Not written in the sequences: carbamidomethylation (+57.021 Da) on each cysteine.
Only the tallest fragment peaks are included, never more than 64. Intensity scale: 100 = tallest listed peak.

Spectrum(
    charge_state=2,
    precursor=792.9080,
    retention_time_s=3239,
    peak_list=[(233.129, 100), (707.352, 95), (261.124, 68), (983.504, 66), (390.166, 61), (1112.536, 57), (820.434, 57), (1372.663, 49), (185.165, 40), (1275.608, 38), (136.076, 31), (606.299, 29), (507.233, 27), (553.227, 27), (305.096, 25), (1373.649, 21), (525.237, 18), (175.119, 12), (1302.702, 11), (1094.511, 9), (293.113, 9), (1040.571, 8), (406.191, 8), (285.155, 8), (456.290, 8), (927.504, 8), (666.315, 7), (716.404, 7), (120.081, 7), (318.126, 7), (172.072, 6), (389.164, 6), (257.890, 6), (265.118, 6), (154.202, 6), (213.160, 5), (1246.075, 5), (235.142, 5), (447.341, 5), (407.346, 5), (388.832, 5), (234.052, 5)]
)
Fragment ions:
- 175.12: y1+
- 406.19: y3+
- 507.23: y4+
- 606.30: y5+
- 707.35: y6+
- 820.43: y7+
- 983.50: y8+
- 1112.54: y9+
- 1275.61: y10+
- 1372.66: y11+
- 213.16: b2+
- 318.13: y2-NH3+
- 389.16: y3-NH3+
- 1094.51: y9-H2O+
- 185.17: a2+
- 233.13: internal PY-CO
- 261.12: internal PY
- 265.12: internal YE-CO
- 293.11: internal YE
- 390.17: internal PYE
- 553.23: internal PYEY
- 666.32: internal PYEYL
- 136.08: imm(Y)
Suggested sequence: LVPYEYLTVTACR
Confidence: 0.99
Mods: only the fixed ones; Calculated mass: 1583.8018 Da; Intensity explained: 83%; Bonds covered: 10 of 12; Source protein: Uncharacterized protein (SMACR_01844, A0A8S9A3L2); Species: Sordaria macrospora; Precursor neutral mass: 1583.801 Da

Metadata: The biological material was derived from Sordaria macrospora. Recorded for this sample: genotype: wild type; medium: SWG medium. The enzyme used for digestion was trypsin. For these measurements the instrument was Q Exactive HF and fragmentation was done by HCD.